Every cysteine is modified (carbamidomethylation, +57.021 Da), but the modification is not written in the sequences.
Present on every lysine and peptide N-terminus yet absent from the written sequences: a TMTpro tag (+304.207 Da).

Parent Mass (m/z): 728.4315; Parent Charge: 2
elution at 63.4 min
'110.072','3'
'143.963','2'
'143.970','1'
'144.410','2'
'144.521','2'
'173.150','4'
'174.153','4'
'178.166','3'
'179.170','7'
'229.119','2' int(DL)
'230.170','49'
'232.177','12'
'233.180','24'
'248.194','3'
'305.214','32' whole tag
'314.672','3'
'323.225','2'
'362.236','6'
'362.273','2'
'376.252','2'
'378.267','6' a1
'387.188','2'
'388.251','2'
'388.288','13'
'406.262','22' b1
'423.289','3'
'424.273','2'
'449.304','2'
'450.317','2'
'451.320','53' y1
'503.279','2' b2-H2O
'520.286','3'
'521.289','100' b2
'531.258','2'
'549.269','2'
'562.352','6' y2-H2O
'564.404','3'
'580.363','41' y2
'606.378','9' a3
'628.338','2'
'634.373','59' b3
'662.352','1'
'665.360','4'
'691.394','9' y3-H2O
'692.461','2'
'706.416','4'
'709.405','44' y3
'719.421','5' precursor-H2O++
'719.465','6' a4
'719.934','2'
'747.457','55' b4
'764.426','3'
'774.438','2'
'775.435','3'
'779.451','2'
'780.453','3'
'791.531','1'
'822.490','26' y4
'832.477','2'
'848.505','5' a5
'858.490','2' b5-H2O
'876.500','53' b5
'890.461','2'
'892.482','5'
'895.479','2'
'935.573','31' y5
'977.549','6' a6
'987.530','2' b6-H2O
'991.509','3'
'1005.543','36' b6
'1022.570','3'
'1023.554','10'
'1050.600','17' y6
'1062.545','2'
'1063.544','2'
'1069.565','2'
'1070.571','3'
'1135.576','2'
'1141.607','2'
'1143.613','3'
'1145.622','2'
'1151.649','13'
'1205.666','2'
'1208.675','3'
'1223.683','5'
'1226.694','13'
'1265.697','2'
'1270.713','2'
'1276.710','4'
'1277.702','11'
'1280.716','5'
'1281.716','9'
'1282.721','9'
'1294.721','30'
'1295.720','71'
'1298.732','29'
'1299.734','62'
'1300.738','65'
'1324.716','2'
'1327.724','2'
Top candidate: TDLLEEK
P(correct): 0.45
Close rivals: TDLIEEK, 0.45; TDILEEK, 0.10
Leucine and isoleucine cannot be told apart here.
Measured neutral mass: 1454.848 Da

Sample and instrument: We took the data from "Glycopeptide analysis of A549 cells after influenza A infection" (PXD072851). The sample: organism: Homo sapiens; influenza A virus; strain: A549; material: cells; fraction: F14. The protein sample was treated with trypsin for digestion. Fragmentation | HCD.